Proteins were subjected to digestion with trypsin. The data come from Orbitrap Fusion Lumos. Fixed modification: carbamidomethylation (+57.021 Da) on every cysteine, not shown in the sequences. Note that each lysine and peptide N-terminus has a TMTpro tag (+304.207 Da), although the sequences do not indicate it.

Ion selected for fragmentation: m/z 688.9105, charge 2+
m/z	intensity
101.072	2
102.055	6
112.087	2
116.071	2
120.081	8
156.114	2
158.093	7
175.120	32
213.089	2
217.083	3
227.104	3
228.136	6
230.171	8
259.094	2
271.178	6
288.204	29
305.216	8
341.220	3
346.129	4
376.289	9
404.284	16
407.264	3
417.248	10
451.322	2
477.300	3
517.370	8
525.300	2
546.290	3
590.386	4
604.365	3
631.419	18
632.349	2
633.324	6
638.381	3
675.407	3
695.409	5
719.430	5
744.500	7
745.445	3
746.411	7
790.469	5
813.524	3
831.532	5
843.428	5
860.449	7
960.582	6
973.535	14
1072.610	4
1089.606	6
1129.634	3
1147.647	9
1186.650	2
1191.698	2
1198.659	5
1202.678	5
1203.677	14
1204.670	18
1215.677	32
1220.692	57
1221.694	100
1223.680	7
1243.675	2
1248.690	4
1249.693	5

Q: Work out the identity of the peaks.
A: 102.06: immonium E | 112.09: immonium R-NH3 | 158.09: y1-NH3 | 175.12: y1 | 271.18: y2-NH3 | 288.20: y2 | 305.22: cleaved tag | 341.22: int. LNL | 376.29: a1 | 404.28: b1 | 417.25: y3 | 517.37: b2 | 546.29: y4 | 631.42: b3 | 633.32: y5 | 744.50: b4 | 746.41: y6 | 813.52: b5-H2O | 831.53: b5 | 843.43: y7-NH3 | 860.45: y7 | 960.58: b6 | 973.54: y8 | 1089.61: b7

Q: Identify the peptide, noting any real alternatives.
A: VLNLSEELR (firm)

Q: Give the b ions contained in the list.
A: b1, b2, b3, b4, b5, b6 and b7.

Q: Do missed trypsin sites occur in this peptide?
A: Missed sites: 0.